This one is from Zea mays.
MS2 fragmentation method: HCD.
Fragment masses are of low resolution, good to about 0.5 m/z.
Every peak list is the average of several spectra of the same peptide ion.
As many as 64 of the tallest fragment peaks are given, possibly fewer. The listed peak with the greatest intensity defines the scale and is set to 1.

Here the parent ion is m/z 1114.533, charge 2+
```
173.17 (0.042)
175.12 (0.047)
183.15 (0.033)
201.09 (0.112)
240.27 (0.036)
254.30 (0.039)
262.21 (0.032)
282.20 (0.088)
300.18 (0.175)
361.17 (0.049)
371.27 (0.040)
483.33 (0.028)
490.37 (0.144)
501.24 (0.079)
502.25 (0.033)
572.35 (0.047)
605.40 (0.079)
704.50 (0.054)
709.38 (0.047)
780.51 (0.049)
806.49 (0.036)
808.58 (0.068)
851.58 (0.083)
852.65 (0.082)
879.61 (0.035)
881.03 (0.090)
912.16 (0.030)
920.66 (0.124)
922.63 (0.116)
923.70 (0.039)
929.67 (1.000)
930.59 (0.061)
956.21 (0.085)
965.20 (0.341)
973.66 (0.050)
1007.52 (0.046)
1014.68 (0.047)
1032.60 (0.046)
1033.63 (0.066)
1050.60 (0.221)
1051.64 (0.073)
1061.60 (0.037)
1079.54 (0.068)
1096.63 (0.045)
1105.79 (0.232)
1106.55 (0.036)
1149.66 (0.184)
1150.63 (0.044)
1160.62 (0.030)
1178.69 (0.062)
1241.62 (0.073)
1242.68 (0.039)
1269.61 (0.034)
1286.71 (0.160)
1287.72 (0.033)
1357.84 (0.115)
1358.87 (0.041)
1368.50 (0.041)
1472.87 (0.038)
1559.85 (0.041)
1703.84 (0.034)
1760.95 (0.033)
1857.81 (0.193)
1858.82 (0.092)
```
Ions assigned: 173.17 a2; 175.12 y1; 183.15 b2-H2O; 201.09 b2; 262.21 y2; 282.20 b3-H2O; 300.18 b3; 361.17 y3; 371.27 b4; 490.37 y4; 605.40 y5; 704.50 y6; 780.51 y14 2+; 851.58 y7; 881.03 y17 2+; 920.66 y18-H2O 2+; 922.63 y8; 923.70 y8 isotope; 929.67 y18 2+; 956.21 y19-H2O 2+; 965.20 y19 2+; 1014.68 y20 2+; 1032.60 y9-H2O; 1033.63 y9-NH3; 1050.60 y9; 1061.60 b12-H2O; 1079.54 b12; 1105.79 p-H2O 2+; 1149.66 y10; 1160.62 b13-H2O; 1178.69 b13; 1269.61 y11-NH3; 1286.71 y11; 1287.72 y11 isotope; 1357.84 y12; 1358.87 y12 isotope; 1472.87 y13; 1559.85 y14; 1703.84 y16; 1760.95 y17; 1857.81 y18; 1858.82 y18 isotope
Match: EAVAPGGSSDAHVQAFVDEVSR [confident, 99%]
Elemental formula: C94H146N28O35
Theoretical neutral mass: 2227.0505 Da
Residues the ladder does not order: E1-A2, G7-S8